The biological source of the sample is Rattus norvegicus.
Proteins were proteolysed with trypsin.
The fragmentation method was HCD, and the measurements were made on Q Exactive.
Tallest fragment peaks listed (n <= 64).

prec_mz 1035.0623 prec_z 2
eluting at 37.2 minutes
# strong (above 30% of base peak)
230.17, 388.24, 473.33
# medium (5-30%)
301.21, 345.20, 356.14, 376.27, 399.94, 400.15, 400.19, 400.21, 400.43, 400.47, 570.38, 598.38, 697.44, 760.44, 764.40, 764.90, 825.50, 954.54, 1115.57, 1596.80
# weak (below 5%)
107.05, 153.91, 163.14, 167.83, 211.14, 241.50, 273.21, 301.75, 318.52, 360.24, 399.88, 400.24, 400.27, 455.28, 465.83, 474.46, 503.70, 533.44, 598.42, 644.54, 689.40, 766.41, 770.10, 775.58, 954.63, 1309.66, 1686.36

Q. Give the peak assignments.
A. 211.14 is PI internal, 230.17 is whole tag, 273.21 is a1, 301.21 is b1, 356.14 is EPE internal, 360.24 is a2, 376.27 is y1, 388.24 is b2, 473.33 is y2, 570.38 is a4, 598.38 is b4, 689.40 is y4, 697.44 is b5, 760.44 is y5, 825.50 is b6, 954.54 is b7, 1115.57 is y8, 1596.80 is b13

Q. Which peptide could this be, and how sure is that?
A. (tmt)-ASPIVQEPEEASEPK(tmt), probability 0.99

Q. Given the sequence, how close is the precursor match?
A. The theoretical value, m/z 1035.0620, yields a relative error of +0.3 ppm.

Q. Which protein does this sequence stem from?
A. Ankyrin 2 (Ank2, F1M5N3), residues 3765 to 3779 (other genes whose proteins hold it: 1).

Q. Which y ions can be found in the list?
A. y1, y2, y4, y5 and y8.